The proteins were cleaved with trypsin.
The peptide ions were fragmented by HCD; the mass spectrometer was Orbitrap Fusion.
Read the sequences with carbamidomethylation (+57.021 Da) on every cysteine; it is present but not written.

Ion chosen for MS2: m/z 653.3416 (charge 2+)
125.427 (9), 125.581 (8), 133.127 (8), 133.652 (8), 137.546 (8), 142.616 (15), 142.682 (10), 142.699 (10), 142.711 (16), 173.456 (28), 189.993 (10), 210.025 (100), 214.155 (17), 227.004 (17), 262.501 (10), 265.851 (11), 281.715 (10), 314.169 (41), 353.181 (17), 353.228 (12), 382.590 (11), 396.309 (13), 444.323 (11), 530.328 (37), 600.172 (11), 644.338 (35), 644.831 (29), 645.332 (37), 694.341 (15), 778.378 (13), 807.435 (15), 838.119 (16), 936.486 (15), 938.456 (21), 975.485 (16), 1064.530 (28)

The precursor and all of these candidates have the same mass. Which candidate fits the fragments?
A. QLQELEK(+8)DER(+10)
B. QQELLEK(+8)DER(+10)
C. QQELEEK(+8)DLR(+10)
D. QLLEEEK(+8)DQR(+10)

A

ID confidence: firm, 99%
Ions assigned:
  214.155 a2
  314.169 y2
  353.181 b3-NH3
  644.338 parent-H2O++
  644.831 parent-NH3++
  645.332 parent-NH3++ M+1
  694.341 y5
  807.435 y6
  936.486 y7
  975.485 b8-NH3
  1064.530 y8